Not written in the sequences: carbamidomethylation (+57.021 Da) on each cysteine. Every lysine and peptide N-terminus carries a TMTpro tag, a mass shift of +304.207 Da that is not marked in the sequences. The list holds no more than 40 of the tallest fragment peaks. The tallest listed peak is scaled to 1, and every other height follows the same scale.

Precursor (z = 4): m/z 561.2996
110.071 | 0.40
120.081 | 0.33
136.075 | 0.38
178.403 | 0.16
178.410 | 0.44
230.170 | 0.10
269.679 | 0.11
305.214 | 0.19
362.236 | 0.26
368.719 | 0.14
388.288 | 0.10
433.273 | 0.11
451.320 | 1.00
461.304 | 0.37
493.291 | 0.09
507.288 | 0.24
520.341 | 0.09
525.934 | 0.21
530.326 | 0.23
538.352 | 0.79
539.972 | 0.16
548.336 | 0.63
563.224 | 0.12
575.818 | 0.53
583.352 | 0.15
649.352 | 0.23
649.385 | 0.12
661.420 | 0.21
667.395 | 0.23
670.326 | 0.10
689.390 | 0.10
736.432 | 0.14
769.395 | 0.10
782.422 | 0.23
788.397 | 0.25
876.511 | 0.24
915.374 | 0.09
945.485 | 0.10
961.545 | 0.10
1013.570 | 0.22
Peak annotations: 451.320 [y1 +K]; 538.352 [y2 +S]; 269.679 [y2^2+]; 667.395 [y3 +E]; 782.422 [y4 +D]; 945.485 [y5 +Y]; 362.236 [b1 +G]; 461.304 [b2 +V]; 548.336 [b3 +S]; 661.420 [b4 +L]; 876.511 [b6 +TN]; 1013.570 [b7 +H]; 507.288 [b7^2+]; 575.818 [b8^2+ +H]; 649.352 [b9^2+ +F]; 788.397 [b11^2+ +YD]; 525.934 [b11^3+]; 649.385 [y3-H2O]; 530.326 [b3-H2O]; 520.341 [a3]; 563.224 [internal-HFYD]; 110.071 [immonium H]; 120.081 [immonium F]; 136.075 [immonium Y]; 305.214 [tag ion]
Possible peptides: {"GVSLTNHHFYDESK": "99%"}
Intensity explained: 79%
Species: Homo sapiens

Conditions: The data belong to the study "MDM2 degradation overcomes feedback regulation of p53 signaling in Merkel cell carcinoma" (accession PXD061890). Sample source (organism): Homo sapiens. The proteins had been digested by trypsin. For these measurements the instrument was Orbitrap Fusion Lumos and fragmentation was done by HCD.